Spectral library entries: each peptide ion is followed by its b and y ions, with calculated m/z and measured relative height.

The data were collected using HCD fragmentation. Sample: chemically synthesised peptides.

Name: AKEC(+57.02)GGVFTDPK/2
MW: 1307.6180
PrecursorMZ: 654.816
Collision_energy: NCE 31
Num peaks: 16
147.113 9 y1
200.139 14 b2
244.166 100 y2
329.182 9 b3
359.193 3 y3
460.240 3 y4
489.213 4 b4
607.309 6 y5
619.298 6 y11(2+)
702.324 7 b7
820.420 10 y8
849.392 3 b8
950.440 2 b9
980.451 10 y9
1065.467 42 b10
1109.493 16 y10

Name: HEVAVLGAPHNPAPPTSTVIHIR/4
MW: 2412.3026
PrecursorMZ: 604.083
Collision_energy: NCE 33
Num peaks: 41
175.119 12 y1
213.135 5 y3(2+)
267.109 25 b2
269.677 9 y4(2+)
288.203 7 y2
319.211 5 y5(2+)
325.187 3 b6(2+)
353.698 4 b7(2+)
366.177 11 b3
369.735 3 y6(2+)
375.865 4 b11(3+)
389.216 4 b8(2+)
408.216 5 b12(3+)
413.251 5 y7(2+)
425.262 27 y3
431.895 8 b13(3+)
437.214 9 b4
506.272 12 b10(2+)
512.301 8 y9(2+)
530.279 5 b16(3+)
536.283 21 b5
538.346 47 y4
546.302 3 y15(3+)
560.827 64 y10(2+)
563.294 63 b11(2+)
596.346 3 y11(2+)
611.820 9 b12(2+)
637.414 19 y5
647.339 100 b13(2+)
649.367 9 b6
695.865 4 b14(2+)
706.388 12 b7
777.425 14 b8
794.915 3 b16(2+)
825.494 23 y7
838.431 3 b17(2+)
926.542 14 y8
1011.537 4 b10
1023.595 19 y9
1120.647 11 y10
1293.670 8 b13

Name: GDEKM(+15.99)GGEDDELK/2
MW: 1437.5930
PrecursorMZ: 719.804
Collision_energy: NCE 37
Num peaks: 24
147.113 70 y1
173.056 22 b2
260.197 67 y2
302.098 13 b3
389.239 19 y3
430.193 11 b4
504.266 33 y4
525.688 1 b10(2+)
569.258 15 y10(2+)
577.229 8 b5
619.293 21 y5
633.780 7 y11(2+)
634.250 6 b6
691.272 3 b7
691.293 3 y12(2+)
748.336 8 y6
805.357 21 y7
820.314 2 b8
862.379 100 y8
935.341 4 b9
1009.414 36 y9
1050.368 7 b10
1137.509 4 y10
1179.411 7 b11

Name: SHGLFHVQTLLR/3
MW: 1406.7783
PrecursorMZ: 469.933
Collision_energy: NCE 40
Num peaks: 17
175.119 83 y1
225.098 88 b2
282.120 22 b3
288.203 9 y2
340.169 18 b6(2+)
389.703 5 b7(2+)
395.204 28 b4
401.287 13 y3
433.764 28 y7(2+)
502.335 51 y4
507.298 6 y8(2+)
542.272 36 b5
630.393 100 y5
679.331 15 b6
729.462 70 y6
866.521 21 y7
1013.589 8 y8